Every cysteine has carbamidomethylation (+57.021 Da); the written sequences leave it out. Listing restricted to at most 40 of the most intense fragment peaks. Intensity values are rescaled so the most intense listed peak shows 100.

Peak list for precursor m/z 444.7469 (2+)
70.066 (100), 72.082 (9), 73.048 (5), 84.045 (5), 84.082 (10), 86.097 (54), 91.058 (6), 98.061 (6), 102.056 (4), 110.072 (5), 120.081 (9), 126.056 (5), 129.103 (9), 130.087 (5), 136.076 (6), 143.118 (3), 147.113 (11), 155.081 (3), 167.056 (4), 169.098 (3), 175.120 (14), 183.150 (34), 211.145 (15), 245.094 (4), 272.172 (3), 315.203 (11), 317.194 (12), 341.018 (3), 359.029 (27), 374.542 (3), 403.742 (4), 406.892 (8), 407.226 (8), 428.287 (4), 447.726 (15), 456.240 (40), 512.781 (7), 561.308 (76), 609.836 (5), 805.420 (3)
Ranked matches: {"EALM[+15.9949]IPAK": 0.90}
Mods: oxidation on M4
Elemental formula: C39H69N9O12S
Peak annotations: 70.066 Imm-P; 86.097 Imm-L/I; 315.203 y(3); 147.113 y(1); 84.082 Imm-K-17; 129.103 y(1)-18; 130.087 y(1)-17; 84.045 Imm-E-18; 428.287 y(4); 102.056 a(1)

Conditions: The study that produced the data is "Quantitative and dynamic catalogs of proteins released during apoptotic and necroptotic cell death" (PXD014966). The sample is from Homo sapiens. Urea denaturation and sonication, DTT reduction, iodoacetamide alkylation, LysC/trypsin overnight digestion, C18 StageTip cleanup; label-free LC-MS/MS on Orbitrap instruments. Sample conditions: time: 7 h; method: label-free. Enzyme used for proteolysis: trypsin. MS/MS fragmentation: HCD.